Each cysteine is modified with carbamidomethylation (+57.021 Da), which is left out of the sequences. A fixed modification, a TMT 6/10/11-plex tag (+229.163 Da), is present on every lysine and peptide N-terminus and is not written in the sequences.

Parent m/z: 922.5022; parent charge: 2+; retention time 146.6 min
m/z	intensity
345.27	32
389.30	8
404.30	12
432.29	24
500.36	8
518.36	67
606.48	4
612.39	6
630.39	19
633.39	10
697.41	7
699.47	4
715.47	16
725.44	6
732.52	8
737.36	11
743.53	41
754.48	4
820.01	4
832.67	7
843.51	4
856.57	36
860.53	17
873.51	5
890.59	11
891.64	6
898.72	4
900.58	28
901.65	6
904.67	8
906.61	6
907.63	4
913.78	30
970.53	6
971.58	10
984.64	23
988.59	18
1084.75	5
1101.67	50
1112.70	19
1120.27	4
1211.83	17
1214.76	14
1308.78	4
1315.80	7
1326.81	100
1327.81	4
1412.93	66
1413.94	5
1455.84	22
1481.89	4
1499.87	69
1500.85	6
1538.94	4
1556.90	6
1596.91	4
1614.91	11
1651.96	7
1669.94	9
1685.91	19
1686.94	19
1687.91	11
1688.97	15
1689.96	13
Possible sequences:
1) DSPTILQQVDETLR	0.99
PTMs: only the fixed ones
Calculated mass: 1842.9890 Da
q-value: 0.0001
Observed mass: 1842.990 Da
Fragment annotation: 345.27 is b1, 389.30 is y3, 404.30 is a2, 432.29 is b2, 500.36 is y4-H2O, 518.36 is y4, 612.39 is b4-H2O, 630.39 is b4, 633.39 is y5, 715.47 is a5 or y6-NH3, 725.44 is b5-H2O, 732.52 is y6, 743.53 is b5, 843.51 is y7-NH3, 856.57 is b6, 860.53 is y7, 913.78 is parent-H2O^2, 970.53 is y8-H2O, 971.58 is y8-NH3, 984.64 is b7, 988.59 is y8, 1101.67 is y9, 1112.70 is b8, 1211.83 is b9, 1214.76 is y10, 1308.78 is b10-H2O, 1315.80 is y11, 1326.81 is b10, 1327.81 is b10+i, 1412.93 is y12, 1413.94 is y12+i, 1455.84 is b11, 1481.89 is y13-H2O, 1499.87 is y13, 1500.85 is y13+i, 1538.94 is b12-H2O, 1556.90 is b12, 1651.96 is b13-H2O, 1669.94 is b13

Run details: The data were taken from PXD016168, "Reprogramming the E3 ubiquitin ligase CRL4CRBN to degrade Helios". Species sampled: Homo sapiens. Experimental condition: run type: fraction series; strain: Jurkat; material: cells; health: T-cell acute lymphoblastic leukemia cell line; time: 4 hours; tmt channels: vehicle (DMSO) x3, ALV1 1 µM, ALV2 1 µM; fraction: 17. Proteolysis: trypsin. The instrument was Orbitrap Fusion Lumos, and the fragmentation method was CID. Low-resolution MS/MS; allow 0.5 m/z on fragment masses.